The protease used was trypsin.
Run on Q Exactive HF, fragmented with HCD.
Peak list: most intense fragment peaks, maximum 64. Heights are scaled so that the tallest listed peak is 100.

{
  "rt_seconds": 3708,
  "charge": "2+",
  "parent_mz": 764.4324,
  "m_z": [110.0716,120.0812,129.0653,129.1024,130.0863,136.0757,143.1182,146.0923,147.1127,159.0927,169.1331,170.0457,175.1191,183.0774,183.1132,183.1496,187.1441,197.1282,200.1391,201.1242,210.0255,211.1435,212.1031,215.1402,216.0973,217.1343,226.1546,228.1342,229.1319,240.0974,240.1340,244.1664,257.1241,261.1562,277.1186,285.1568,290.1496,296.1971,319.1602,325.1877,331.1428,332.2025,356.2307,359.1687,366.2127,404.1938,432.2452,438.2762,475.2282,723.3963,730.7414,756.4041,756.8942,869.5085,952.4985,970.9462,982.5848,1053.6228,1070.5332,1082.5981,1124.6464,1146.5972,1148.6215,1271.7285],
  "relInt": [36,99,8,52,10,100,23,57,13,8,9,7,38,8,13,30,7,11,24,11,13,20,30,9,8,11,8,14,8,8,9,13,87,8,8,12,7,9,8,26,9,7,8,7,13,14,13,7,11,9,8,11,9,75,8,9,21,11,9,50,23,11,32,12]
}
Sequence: (cam)-AQFAALPLNLLGDK - 80% or none of these - 20%
Ions assigned: 147.1127 -> y1, 319.1602 -> y3, 432.2452 -> y4, 869.5085 -> y8, 982.5848 -> y9, 1053.6228 -> y10, 1124.6464 -> y11, 1271.7285 -> y12, 129.0653 -> b1, 257.1241 -> b2, 404.1938 -> b3, 475.2282 -> b4, 756.4041 -> b7, 129.1024 -> y1-H2O, 130.0863 -> y1-NH3, 240.0974 -> b2-NH3, 229.1319 -> a2, 290.1496 -> internal FAA, 325.1877 -> internal PLN, 120.0812 -> immonium F